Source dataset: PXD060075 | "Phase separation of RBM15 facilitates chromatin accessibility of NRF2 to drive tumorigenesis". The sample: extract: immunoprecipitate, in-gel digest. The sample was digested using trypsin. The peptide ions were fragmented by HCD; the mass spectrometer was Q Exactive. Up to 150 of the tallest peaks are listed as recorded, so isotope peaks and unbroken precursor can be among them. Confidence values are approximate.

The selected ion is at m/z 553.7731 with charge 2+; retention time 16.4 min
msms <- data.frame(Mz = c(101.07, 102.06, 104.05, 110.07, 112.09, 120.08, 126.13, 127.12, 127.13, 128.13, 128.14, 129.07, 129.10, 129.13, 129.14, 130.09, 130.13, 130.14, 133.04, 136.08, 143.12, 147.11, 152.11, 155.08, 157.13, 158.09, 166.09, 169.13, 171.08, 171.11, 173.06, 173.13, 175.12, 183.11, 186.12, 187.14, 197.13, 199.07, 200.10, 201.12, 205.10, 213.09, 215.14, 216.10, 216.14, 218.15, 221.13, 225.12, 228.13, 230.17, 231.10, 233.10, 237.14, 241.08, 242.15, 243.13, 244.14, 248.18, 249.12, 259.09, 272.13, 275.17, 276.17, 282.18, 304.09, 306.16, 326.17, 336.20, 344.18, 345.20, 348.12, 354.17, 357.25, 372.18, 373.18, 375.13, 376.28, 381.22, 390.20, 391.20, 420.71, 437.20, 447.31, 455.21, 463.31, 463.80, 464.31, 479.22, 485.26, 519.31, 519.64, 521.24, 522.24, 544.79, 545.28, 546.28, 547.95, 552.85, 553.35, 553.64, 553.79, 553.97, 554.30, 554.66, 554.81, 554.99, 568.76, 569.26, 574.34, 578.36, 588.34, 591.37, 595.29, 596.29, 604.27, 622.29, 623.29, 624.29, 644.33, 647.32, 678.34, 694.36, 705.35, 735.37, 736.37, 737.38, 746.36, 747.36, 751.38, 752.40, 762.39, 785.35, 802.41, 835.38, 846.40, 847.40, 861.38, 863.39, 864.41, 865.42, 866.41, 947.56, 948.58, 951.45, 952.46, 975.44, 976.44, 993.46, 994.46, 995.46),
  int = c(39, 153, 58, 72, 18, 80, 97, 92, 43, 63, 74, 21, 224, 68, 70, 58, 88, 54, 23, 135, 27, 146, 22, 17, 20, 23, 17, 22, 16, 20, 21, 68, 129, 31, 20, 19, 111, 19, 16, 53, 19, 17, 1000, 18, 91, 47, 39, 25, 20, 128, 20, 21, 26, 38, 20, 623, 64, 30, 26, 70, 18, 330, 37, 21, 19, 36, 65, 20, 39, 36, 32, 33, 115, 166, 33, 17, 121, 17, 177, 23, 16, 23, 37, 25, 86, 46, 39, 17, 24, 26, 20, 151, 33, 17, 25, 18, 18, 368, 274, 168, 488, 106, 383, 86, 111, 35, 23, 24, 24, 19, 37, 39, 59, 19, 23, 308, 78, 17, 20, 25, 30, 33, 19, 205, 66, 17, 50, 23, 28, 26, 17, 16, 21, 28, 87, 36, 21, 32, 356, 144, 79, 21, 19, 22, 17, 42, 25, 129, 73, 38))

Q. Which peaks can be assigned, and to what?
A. internal GA-CO at 101.07, imm. E at 102.06, imm. M at 104.05, internal GA at 129.07, y1-H2O at 129.10, y1-NH3 at 130.09, y1 at 147.11, internal DG at 173.06, y2-NH3 at 201.12, internal TM-CO at 205.10, a2 at 215.14, a2 M+1 at 216.14, y2 at 218.15, b2-H2O at 225.12, internal EE-CO at 231.10, internal TM at 233.10, internal EE-H2O at 241.08, b2 at 243.13, b2 M+1 at 244.14, internal EE at 259.09, y3 at 275.17, y3 M+1 at 276.17, internal MDG at 304.09, a3 at 344.18, internal TMD at 348.12, b3-H2O at 354.17, b3 at 372.18, b3 M+1 at 373.18, internal MDGA at 375.13, y4 at 390.20, y4 M+1 at 391.20, b4 at 485.26, y5 at 521.24, y5 M+1 at 522.24, y6-H2O at 604.27, y6 at 622.29, y6 M+1 at 623.29, y6 M+2 at 624.29, y7 at 735.37, y7 M+1 at 736.37, y7 M+2 at 737.38, y8-H2O at 846.40, y8-H2O M+1 at 847.40, y8 at 864.41, y8 M+1 at 865.42, y8 M+2 at 866.41, y9-H2O at 975.44, y9-H2O M+1 at 976.44, y9 at 993.46, y9 M+1 at 994.46, y9 M+2 at 995.46

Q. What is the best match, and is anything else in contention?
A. LEELTMDGAK (confident, 99%)

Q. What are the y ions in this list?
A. y1, y2, y3, y4, y5, y6, y7, y8 and y9.

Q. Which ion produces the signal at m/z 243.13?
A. m/z 243.13, ion b2, the first 2 residues (LE), charge 1+.